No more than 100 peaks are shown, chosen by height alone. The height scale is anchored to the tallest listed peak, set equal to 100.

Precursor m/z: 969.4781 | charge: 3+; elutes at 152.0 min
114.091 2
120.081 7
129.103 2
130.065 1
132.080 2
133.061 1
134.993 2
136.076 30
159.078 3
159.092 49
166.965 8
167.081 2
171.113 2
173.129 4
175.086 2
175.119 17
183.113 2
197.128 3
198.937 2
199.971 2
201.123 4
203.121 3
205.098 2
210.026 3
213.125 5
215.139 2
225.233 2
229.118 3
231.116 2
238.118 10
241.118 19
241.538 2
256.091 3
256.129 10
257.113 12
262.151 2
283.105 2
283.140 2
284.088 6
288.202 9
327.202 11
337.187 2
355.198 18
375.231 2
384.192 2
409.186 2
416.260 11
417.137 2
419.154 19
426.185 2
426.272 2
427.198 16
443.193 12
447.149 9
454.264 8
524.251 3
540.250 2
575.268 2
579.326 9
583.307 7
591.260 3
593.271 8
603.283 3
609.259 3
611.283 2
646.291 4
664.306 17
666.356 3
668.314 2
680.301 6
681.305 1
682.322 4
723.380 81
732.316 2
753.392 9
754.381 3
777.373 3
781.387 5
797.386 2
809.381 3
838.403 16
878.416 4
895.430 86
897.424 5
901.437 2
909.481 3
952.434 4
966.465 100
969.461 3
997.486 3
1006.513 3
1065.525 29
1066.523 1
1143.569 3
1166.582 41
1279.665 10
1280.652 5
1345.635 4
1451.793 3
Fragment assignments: 175.119 y1 +R | 288.202 y2 +L | 416.260 y3 +Q | 579.326 y4 +Y | 666.356 y5 +S | 723.380 y6 +G | 838.403 y7 +D | 895.430 y8 +G | 966.465 y9 +A | 1065.525 y10 +V | 1166.582 y11 +T | 1279.665 y12 +L | 257.113 b2 +(+42.01)-VD | 443.193 b3 +W | 540.250 b4 +P | 797.386 b7 +SAV | 878.416 y8-NH3 | 997.486 y21-NH3²⁺ | 609.259 b5-H2O | 680.301 b6-H2O | 114.091 a1 | 229.118 a2 | 159.078 internal-SA | 171.113 internal-AV | 173.129 internal-TV-CO | 183.113 internal-TV-H2O | 197.128 internal-LT-H2O | 201.123 internal-TV | 215.139 internal-LT | 238.118 internal-PSA-H2O | 256.129 internal-PSA | 355.198 internal-PSAV | 454.264 internal-PSAVV | 583.307 internal-PSAVVE | 136.076 imm. Y | 159.092 imm. W | 681.305 b6-H2O iso1 | 1066.523 y10 iso1
Suggested sequence: (+42.01)-VDWPSAVVEGGSSGSGLLTVAGDGSYQLR [0.85]
PTMs: acetylation on the N-terminus
Formula: C126H196N34O45
Calculated mass: 2905.4094 Da
Precursor error: +1.1 ppm
Matched intensity: 70%
Backbone bonds with an ion: 16 of 28
Residues the ladder does not order: V1-D2, S5-V7, V8-L17

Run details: Peptides were produced with trypsin as the protease. MS instrument: Q Exactive HF.